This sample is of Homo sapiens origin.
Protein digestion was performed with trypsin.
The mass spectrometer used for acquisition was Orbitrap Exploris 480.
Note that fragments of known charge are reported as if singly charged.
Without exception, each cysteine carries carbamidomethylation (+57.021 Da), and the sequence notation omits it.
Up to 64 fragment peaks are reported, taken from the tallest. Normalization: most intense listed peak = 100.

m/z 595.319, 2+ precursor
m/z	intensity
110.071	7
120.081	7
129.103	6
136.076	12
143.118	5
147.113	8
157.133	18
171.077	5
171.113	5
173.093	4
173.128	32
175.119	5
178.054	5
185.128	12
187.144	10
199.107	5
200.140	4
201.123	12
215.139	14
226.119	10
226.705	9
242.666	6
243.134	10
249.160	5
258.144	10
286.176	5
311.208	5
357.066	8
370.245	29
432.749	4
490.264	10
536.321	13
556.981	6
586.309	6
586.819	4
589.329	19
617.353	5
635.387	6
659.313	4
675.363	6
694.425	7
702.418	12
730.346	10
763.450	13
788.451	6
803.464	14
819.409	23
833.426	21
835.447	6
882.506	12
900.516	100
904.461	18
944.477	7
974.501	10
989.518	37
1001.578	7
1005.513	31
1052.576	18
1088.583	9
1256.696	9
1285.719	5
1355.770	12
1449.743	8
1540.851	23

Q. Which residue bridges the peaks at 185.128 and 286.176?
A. The gap equals 101.048 and corresponds to threonine (T), which has a residue mass of 101.048.

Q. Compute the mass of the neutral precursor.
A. Taking the proton mass 1.00728 off the m/z and then multiplying by 2 gives 1188.623 Da.

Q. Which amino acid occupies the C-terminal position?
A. Lysine, i.e. K.

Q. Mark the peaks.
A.
- y1 +K, 147.113
- y5, 617.353
- y7 +SE, 833.426
- y8 +A, 904.461
- y9 +T, 1005.513
- b2 +AL, 185.128
- b3 +T, 286.176
- y1-H2O, 129.103
- a2, 157.133
- precursor-H2O++, 586.309

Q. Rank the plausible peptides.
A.
* ALTASEIEDLK [confident]

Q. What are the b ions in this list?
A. b2 and b3.

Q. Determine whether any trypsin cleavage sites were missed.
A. Missed sites: 0.

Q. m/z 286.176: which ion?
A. m/z 286.176 is b3: the first 3 residues (ALT), charge 1+.

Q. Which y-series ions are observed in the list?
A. y1, y5, y7, y8 and y9.